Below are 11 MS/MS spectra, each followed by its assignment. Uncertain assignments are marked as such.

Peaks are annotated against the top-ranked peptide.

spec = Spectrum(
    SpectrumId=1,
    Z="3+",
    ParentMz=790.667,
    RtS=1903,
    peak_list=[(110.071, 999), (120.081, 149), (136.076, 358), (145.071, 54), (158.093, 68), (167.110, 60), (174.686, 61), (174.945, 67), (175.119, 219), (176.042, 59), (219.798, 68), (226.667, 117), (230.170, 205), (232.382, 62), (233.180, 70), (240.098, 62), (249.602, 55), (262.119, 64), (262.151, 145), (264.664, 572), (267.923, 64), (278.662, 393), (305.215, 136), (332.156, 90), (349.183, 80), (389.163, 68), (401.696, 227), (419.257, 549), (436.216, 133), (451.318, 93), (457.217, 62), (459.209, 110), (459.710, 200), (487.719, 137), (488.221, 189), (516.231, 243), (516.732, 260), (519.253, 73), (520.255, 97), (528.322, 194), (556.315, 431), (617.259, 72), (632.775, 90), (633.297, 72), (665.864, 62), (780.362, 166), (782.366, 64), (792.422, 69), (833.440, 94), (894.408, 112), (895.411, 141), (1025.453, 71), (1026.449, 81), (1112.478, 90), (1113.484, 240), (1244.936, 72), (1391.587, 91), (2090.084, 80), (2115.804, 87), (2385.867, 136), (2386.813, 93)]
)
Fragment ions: 175.119 = y1 +R | 262.151 = y2 +S | 349.183 = y3 +S | 436.216 = y4 +S | 419.257 = b2 +[+304.2071]-GG | 556.315 = b3 +H | 278.662 = b3^2+ | 401.696 = b5^2+ +MD | 459.209 = b6^2+ +D | 487.719 = b7^2+ +G | 516.231 = b8^2+ +G | 158.093 = y1-NH3 | 332.156 = y3-NH3 | 1025.453 = y9-CH4SO | 1112.478 = y10-CH4SO | 528.322 = a3 | 262.119 = internal-NF | 110.071 = immonium H | 120.081 = immonium F | 136.076 = immonium Y | 305.215 = whole tag | 516.732 = b8^2+ 13C | 1026.449 = y9-CH4SO 13C
Peptide matches: {"[+304.2071]-GGHMDDGGYSM[+15.9949]NFNMSSSR": 0.80, "[+304.2071]-GGHMDDGGYSMNFNM[+15.9949]SSSR": 0.20}
Same sequence; the site is what is uncertain.

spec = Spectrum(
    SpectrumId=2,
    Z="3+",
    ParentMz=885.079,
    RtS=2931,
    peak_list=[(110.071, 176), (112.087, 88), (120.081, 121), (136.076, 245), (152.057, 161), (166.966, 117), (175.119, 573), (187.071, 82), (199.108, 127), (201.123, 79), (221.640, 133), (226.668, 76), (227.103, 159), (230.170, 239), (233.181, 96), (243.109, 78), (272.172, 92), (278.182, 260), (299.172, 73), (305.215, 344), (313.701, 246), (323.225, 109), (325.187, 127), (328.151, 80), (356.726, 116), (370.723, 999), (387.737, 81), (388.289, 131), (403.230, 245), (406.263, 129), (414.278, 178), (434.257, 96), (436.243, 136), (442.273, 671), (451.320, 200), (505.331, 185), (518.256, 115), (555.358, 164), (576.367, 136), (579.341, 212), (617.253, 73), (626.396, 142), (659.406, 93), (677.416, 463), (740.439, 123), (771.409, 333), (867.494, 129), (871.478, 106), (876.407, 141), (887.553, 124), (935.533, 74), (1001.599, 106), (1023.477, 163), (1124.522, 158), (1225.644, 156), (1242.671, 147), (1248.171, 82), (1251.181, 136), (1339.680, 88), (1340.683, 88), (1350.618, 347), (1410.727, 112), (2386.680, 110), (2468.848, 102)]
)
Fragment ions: 175.119 = y1 +R | 403.230 = y3 +ID | 518.256 = y4 +D | 876.407 = y7 +TQE | 1023.477 = y8 +F | 1124.522 = y9 +T | 1350.618 = y11 +PE | 442.273 = b1 +[+304.2071]-H | 221.640 = b1^2+ | 555.358 = b2 +L | 278.182 = b2^2+ | 626.396 = b3 +A | 313.701 = b3^2+ | 740.439 = b4 +N | 370.723 = b4^2+ | 871.478 = b5 +M | 436.243 = b5^2+ | 414.278 = a1 | 187.071 = internal-GE | 199.108 = internal-PE-CO | 227.103 = internal-PE | 299.172 = internal-LAN | 328.151 = internal-PET | 110.071 = immonium H | 112.087 = immonium R-NH3 | 120.081 = immonium F | 305.215 = whole tag
Peptide matches: {"[+304.2071]-HLANMMGEDPETFTQEDIDR": 0.99}
Calculated monoisotopic mass: 2652.2121 Da
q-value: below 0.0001
Stretches of unproven order: M6-D9, P10-E11, T14-E16, I18-D19

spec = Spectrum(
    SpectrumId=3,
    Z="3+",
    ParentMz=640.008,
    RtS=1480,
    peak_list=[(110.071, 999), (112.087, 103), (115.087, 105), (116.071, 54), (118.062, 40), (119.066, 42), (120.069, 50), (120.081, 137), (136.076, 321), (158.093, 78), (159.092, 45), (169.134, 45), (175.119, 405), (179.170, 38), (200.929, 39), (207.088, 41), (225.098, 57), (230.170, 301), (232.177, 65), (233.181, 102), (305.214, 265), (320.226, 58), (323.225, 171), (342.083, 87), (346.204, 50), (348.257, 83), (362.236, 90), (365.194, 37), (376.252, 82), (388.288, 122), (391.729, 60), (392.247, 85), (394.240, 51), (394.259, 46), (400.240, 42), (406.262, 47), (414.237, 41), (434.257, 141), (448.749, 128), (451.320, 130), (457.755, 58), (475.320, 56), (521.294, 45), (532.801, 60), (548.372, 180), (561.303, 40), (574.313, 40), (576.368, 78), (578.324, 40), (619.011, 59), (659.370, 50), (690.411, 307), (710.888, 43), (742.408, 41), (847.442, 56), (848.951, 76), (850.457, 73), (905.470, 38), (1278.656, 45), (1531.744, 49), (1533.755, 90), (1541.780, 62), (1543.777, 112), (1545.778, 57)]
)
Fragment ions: 451.320 = y1 +K[+304.2071] | 742.408 = y4 +CST | 905.470 = y5 +Y | 376.252 = b1 +[+304.2071]-A | 475.320 = b2 +V | 576.368 = b3 +T | 690.411 = b4 +N | 414.237 = b5^2+ +H | 457.755 = b6^2+ +S | 448.749 = b6-H2O^2+ | 348.257 = a1 | 548.372 = a3 | 110.071 = immonium H | 136.076 = immonium Y | 305.214 = whole tag
Peptide matches: {"[+304.2071]-AVTNHSVYCSTK[+304.2071]": 0.90}
Calculated monoisotopic mass: 1917.0275 Da
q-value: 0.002
Stretches of unproven order: C9-T11

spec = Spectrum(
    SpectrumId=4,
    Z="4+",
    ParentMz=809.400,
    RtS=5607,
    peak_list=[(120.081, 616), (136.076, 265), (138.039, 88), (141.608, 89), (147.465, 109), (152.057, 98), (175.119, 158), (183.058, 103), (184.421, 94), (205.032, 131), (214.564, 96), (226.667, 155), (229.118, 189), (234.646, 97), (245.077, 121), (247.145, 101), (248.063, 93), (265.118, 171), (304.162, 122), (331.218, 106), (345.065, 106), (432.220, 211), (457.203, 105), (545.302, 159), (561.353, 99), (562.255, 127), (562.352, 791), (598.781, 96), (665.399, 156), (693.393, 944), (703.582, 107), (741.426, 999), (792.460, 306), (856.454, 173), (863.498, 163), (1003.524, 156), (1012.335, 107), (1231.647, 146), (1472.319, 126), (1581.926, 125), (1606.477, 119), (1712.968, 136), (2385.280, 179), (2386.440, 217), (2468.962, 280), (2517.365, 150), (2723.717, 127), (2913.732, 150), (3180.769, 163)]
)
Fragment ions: 175.119 = y1 +R | 304.162 = y2 +E | 432.220 = y3 +Q | 545.302 = y4 +I | 741.426 = y6 +PV | 856.454 = y7 +D | 1003.524 = y8 +F | 562.352 = b3 +[+304.2071]-TVG | 693.393 = b4 +M | 792.460 = b5 +V | 863.498 = b6 +A | 665.399 = a4 | 229.118 = internal-EV | 245.077 = internal-DE | 247.145 = internal-VF | 265.118 = internal-TY | 120.081 = immonium F | 136.076 = immonium Y
Peptide matches: {"[+304.2071]-TVGMVAGDEETYEVFADLFDPVIQER": 0.90}
Calculated monoisotopic mass: 3233.5763 Da
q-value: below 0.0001
Stretches of unproven order: T1-G3, G7-L18, P21-V22

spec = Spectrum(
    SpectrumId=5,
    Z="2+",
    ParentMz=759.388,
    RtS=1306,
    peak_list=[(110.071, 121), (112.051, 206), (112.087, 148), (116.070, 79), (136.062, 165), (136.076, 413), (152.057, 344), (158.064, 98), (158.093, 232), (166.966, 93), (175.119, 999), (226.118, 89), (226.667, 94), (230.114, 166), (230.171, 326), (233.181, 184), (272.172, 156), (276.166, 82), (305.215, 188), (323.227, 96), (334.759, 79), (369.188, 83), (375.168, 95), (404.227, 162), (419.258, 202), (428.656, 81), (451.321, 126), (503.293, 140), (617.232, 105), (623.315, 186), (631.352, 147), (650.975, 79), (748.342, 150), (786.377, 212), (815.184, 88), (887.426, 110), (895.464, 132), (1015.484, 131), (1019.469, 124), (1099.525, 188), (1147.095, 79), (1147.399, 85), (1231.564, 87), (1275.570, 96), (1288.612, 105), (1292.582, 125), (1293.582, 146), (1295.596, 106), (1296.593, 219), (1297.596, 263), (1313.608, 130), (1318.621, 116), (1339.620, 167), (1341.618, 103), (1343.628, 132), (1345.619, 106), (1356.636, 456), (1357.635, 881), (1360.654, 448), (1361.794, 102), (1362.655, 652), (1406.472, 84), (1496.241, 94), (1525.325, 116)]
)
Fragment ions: 175.119 = y1 +R | 276.166 = y2 +T | 404.227 = y3 +Q | 503.293 = y4 +V | 631.352 = y5 +Q | 895.464 = y7 +YT | 1099.525 = y9 +CT | 419.258 = b1 +[+304.2071]-N | 623.315 = b3 +CT | 786.377 = b4 +Y | 887.426 = b5 +T | 1015.484 = b6 +Q | 158.093 = y1-NH3 | 112.087 = immonium R-NH3 | 136.076 = immonium Y | 305.215 = whole tag
Peptide matches: {"[+304.2071]-NCTYTQVQTR": 0.99}
Calculated monoisotopic mass: 1516.7629 Da
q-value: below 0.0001
Stretches of unproven order: C2-T3

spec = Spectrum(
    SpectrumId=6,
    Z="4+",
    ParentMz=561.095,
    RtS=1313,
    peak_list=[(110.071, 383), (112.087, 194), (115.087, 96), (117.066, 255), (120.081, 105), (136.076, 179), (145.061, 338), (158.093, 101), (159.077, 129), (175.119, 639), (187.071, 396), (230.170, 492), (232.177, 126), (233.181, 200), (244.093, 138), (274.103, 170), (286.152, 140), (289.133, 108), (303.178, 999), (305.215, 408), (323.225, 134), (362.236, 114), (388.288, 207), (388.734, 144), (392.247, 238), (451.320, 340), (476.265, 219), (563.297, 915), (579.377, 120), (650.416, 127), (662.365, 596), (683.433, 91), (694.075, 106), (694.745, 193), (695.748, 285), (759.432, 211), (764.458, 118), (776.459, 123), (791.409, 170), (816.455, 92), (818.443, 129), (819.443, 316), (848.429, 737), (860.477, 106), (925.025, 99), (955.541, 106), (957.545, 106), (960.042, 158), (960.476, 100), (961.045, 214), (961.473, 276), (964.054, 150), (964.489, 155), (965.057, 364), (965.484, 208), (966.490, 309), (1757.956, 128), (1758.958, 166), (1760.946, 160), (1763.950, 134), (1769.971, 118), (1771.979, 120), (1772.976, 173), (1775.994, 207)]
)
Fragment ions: 451.320 = y1 +K[+304.2071] | 579.377 = y2 +Q | 650.416 = y3 +A | 764.458 = y4 +N | 392.247 = b1 +[+304.2071]-S | 776.459 = b4 +IRD | 388.734 = b4^2+ | 759.432 = b4-NH3 | 860.477 = b5-NH3 | 112.087 = immonium R-NH3 | 305.215 = whole tag
Peptide matches: {"[+304.2071]-SIRDTPAK[+304.2071]NAQK[+304.2071]": 0.90}
Calculated monoisotopic mass: 2240.3422 Da
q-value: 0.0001
Stretches of unproven order: I2-D4, T5-K8

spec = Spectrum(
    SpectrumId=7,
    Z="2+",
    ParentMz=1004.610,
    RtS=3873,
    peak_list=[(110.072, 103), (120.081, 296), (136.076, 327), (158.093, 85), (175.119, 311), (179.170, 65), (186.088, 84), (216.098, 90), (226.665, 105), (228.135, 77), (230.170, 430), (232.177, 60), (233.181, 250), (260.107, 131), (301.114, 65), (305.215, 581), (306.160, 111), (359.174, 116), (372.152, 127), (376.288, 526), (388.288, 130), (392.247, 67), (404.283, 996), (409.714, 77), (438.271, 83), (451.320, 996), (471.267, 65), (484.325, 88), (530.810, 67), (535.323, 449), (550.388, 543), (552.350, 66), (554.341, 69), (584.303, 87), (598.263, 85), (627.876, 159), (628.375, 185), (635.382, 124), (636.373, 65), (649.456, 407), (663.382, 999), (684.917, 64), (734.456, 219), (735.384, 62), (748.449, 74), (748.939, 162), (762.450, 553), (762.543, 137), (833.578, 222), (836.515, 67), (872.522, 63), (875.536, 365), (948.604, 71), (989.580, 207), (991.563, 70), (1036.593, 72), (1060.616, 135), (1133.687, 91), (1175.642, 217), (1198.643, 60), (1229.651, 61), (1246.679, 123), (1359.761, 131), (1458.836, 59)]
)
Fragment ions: 451.320 = y1 +K[+304.2071] | 550.388 = y2 +V | 649.456 = y3 +V | 762.543 = y4 +I | 833.578 = y5 +A | 948.604 = y6 +D | 1133.687 = y8 +NA | 404.283 = b1 +[+304.2071]-V | 535.323 = b2 +M | 663.382 = b3 +Q | 762.450 = b4 +V | 875.536 = b5 +L | 989.580 = b6 +N | 1060.616 = b7 +A | 1175.642 = b8 +D | 1246.679 = b9 +A | 1359.761 = b10 +I | 1458.836 = b11 +V | 1229.651 = b9-NH3 | 376.288 = a1 | 635.382 = a3 | 734.456 = a4 | 158.093 = internal-NA-CO | 186.088 = internal-NA | 228.135 = internal-QV | 260.107 = internal-MQ | 301.114 = internal-NAD | 359.174 = internal-MQV | 372.152 = internal-NADA | 305.215 = whole tag
Peptide matches: {"[+304.2071]-VMQVLNADAIVVK[+304.2071]": 0.99}
Calculated monoisotopic mass: 2007.2048 Da
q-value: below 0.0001
Stretches of unproven order: none

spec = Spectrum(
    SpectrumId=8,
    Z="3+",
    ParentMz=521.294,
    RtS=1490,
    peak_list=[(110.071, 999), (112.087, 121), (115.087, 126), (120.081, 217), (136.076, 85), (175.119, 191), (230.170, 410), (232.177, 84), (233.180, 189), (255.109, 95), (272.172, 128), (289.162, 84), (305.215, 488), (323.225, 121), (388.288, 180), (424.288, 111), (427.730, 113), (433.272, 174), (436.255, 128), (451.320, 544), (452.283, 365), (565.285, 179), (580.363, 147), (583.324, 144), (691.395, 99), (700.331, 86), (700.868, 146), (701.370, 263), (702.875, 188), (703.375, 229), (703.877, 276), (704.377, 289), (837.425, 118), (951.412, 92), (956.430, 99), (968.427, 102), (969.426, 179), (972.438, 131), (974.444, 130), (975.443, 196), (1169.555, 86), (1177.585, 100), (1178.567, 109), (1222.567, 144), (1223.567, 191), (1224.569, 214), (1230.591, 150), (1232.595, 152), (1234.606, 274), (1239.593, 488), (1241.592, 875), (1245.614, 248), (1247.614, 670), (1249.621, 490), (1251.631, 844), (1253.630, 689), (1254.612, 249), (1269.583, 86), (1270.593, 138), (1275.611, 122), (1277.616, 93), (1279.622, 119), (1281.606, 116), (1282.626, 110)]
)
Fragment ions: 451.320 = y1 +K[+304.2071] | 580.363 = y2 +E | 452.283 = b1 +[+304.2071]-F | 583.324 = b2 +M | 427.730 = b4^2+ +RD | 691.395 = y3-NH3 | 837.425 = b4-NH3 | 424.288 = a1 | 112.087 = immonium R-NH3 | 120.081 = immonium F | 305.215 = whole tag
Peptide matches: {"[+304.2071]-FMRDQEK[+304.2071]": 0.90}
Calculated monoisotopic mass: 1560.8579 Da
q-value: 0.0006
Stretches of unproven order: R3-D4

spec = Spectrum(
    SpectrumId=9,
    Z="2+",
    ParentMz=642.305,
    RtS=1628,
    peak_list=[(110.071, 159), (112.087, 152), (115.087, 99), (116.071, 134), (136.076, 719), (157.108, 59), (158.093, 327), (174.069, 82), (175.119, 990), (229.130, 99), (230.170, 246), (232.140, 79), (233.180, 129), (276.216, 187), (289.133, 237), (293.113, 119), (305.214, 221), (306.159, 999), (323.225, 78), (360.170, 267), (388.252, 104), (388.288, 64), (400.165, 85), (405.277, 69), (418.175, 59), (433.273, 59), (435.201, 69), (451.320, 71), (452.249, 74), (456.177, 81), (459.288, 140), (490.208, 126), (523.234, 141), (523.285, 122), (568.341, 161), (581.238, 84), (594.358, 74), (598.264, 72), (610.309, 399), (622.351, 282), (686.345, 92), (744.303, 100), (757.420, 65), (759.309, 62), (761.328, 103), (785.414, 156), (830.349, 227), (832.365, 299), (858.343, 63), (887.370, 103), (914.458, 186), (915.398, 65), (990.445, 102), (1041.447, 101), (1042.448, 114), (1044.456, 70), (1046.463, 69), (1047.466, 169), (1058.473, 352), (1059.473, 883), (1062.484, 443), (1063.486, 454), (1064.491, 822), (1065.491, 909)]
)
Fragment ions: 175.119 = y1 +R | 306.159 = y2 +M | 435.201 = y3 +E | 598.264 = y4 +Y | 761.328 = y5 +Y | 832.365 = y6 +A | 452.249 = b1 +[+304.2071]-M[+15.9949] | 523.285 = b2 +A | 686.345 = b3 +Y | 157.108 = y1-H2O | 158.093 = y1-NH3 | 289.133 = y2-NH3 | 418.175 = y3-NH3 | 581.238 = y4-NH3 | 744.303 = y5-NH3 | 459.288 = b2-CH4SO | 622.351 = b3-CH4SO | 785.414 = b4-CH4SO | 914.458 = b5-CH4SO | 610.309 = prec-CH4SO^2+ | 456.177 = internal-YYE | 112.087 = immonium R-NH3 | 136.076 = immonium Y | 305.214 = whole tag
Peptide matches: {"[+304.2071]-M[+15.9949]AYYEMR": 0.99}
Calculated monoisotopic mass: 1282.6011 Da
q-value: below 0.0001
Stretches of unproven order: none

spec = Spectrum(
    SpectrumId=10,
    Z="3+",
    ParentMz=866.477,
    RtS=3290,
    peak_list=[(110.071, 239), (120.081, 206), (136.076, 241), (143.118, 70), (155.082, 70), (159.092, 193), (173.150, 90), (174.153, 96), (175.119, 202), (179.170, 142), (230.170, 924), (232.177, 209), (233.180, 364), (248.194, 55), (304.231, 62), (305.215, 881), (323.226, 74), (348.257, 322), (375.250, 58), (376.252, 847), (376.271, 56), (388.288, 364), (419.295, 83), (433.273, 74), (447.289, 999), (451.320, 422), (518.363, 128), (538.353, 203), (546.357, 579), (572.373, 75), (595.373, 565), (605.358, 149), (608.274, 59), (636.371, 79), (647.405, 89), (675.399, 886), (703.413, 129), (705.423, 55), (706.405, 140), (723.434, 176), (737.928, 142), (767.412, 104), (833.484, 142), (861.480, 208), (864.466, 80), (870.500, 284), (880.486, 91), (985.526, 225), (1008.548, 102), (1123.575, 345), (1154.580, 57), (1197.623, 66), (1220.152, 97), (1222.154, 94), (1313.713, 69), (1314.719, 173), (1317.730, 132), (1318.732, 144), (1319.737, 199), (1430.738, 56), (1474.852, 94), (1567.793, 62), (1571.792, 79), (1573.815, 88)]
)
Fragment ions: 451.320 = y1 +K[+304.2071] | 538.353 = y2 +S | 595.373 = y3 +G | 723.434 = y4 +Q | 870.500 = y5 +F | 985.526 = y6 +D | 1474.852 = y8 +GK[+304.2071] | 737.928 = y8^2+ | 376.252 = b1 +[+304.2071]-A | 447.289 = b2 +A | 546.357 = b3 +V | 675.399 = b4 +E | 861.480 = b5 +W | 1008.548 = b6 +F | 1123.575 = b7 +D | 864.466 = b10^2+ +GK[+304.2071]D | 705.423 = y4-H2O | 706.405 = y4-NH3 | 348.257 = a1 | 419.295 = a2 | 518.363 = a3 | 647.405 = a4 | 833.484 = a5 | 605.358 = internal-DGK[+304.2071] | 120.081 = immonium F | 159.092 = immonium W | 305.215 = whole tag
Peptide matches: {"[+304.2071]-AAVEWFDGK[+304.2071]DFQGSK[+304.2071]": 0.99}
Calculated monoisotopic mass: 2596.4107 Da
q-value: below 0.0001
Stretches of unproven order: G8-K9

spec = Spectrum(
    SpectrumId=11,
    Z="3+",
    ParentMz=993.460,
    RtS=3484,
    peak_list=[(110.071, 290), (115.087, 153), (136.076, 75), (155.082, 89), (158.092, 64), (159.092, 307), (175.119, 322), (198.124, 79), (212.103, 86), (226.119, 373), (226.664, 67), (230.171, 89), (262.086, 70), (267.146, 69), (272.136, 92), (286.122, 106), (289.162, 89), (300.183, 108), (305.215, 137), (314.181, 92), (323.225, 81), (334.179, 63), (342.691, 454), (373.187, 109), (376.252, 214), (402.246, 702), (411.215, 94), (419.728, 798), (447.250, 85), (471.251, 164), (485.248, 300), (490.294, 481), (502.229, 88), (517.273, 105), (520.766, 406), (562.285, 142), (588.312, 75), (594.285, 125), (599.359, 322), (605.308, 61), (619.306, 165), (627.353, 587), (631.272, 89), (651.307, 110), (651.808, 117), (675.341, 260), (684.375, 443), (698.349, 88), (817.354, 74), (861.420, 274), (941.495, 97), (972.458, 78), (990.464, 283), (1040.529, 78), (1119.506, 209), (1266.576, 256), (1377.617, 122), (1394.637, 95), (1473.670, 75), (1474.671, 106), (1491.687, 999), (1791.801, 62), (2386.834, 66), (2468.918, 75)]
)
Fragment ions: 175.119 = y1 +R | 289.162 = y2 +N | 402.246 = y3 +L | 517.273 = y4 +D | 588.312 = y5 +A | 675.341 = y6 +S | 861.420 = y7 +W | 990.464 = y8 +E | 1119.506 = y9 +E | 1266.576 = y10 +F | 1394.637 = y11 +Q | 1491.687 = y12 +P | 1791.801 = y14 +NW | 376.252 = b1 +[+304.2071]-A | 490.294 = b2 +N | 627.353 = b3 +H | 314.181 = b3^2+ | 684.375 = b4 +G | 342.691 = b4^2+ | 419.728 = b6^2+ +PG | 485.248 = b7^2+ +M | 1040.529 = b8 +A | 520.766 = b8^2+ | 594.285 = b9^2+ +M[+15.9949] | 651.307 = b10^2+ +N | 158.092 = y1-NH3 | 272.136 = y2-NH3 | 972.458 = y8-H2O | 1377.617 = y11-NH3 | 1473.670 = y12-H2O | 1474.671 = y12-NH3 | 334.179 = b4-NH3^2+ | 411.215 = b6-NH3^2+ | 599.359 = a3 | 155.082 = internal-GP | 198.124 = internal-PQ-CO | 212.103 = internal-GPG | 226.119 = internal-PQ | 262.086 = internal-M[+15.9949]N | 286.122 = internal-PGM | 373.187 = internal-PQF | 502.229 = internal-PQFE | 631.272 = internal-PQFEE | 817.354 = internal-PQFEEW | 110.071 = immonium H | 159.092 = immonium W | 305.215 = whole tag | 651.808 = b10^2+ 13C
Peptide matches: {"[+304.2071]-ANHGPGMAM[+15.9949]NWPQFEEWSADLNR": 0.99}
Calculated monoisotopic mass: 2977.3560 Da
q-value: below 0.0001
Stretches of unproven order: P5-G6

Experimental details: The material is from Homo sapiens. Recorded for this sample: strain: LNCaP; material: nuclear lysate. Cleaved with trypsin. The mass spectrometer used was Orbitrap Exploris 480, with HCD as the fragmentation method.